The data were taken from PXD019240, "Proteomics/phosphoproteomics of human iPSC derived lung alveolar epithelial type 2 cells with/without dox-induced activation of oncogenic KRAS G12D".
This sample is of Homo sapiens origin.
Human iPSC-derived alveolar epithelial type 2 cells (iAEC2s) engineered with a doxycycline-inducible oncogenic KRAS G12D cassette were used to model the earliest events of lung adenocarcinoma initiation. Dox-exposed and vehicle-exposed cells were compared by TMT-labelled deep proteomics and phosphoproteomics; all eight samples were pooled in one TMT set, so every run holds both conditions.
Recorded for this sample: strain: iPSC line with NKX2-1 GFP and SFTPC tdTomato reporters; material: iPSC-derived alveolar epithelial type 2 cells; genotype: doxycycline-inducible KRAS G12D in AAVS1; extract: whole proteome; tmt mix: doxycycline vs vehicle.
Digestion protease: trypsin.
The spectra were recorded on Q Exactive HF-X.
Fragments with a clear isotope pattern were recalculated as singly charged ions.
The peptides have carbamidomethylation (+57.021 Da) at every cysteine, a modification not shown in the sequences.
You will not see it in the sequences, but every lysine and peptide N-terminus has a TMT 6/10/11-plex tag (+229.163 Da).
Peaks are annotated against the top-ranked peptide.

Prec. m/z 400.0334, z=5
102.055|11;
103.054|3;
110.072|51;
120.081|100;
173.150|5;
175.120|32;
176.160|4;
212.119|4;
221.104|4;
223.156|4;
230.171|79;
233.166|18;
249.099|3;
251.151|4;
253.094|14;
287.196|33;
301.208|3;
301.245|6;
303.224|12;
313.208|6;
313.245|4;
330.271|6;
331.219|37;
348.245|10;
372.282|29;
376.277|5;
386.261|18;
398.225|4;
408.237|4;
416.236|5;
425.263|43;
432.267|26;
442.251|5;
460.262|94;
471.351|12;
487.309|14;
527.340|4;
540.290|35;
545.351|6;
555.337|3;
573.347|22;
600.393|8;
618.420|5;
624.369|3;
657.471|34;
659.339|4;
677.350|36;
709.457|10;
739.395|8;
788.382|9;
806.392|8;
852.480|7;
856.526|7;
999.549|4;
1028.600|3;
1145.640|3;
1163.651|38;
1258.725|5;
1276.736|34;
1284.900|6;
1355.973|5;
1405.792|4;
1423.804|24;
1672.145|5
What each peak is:
y1 +R	175.120
y3 +HL	425.263
y4 +D	540.290
y5 +H	677.350
y6 +E	806.392
y7 +K	1163.651
y8 +L	1276.736
y9 +F	1423.804
b1 +T	331.219
b2 +E	460.262
b3 +L	573.347
y3-NH3	408.237
y5-H2O	659.339
y6-H2O	788.382
y7-H2O	1145.640
y8-H2O	1258.725
y9-H2O	1405.792
b2-H2O	442.251
b3-H2O	555.337
a1	303.224
a2	432.267
a3	545.351
HL-CO internal	223.156
HL internal	251.151
HD internal	253.094
LK internal	471.351
KE internal	487.309
LKE internal	600.393
FLK internal	618.420
KEH internal	624.369
KEHD internal	739.395
imm. E	102.055
imm. H	110.072
imm. F	120.081
cleaved tag	230.171
Leading candidate: TELFLKEHDHLR - 0.99
PTMs: only the fixed ones | Formula: C85[13C]8H148N22[15N]2O24 | Precursor error: -0.1 ppm | Intensity explained: 76% | Bond coverage: 10 of 11 | From protein: Golgi SNAP receptor complex member 1 (GOSR1, O95249) | Position in protein: 160-171 | Organism: Homo sapiens | Measured neutral mass: 1995.131 Da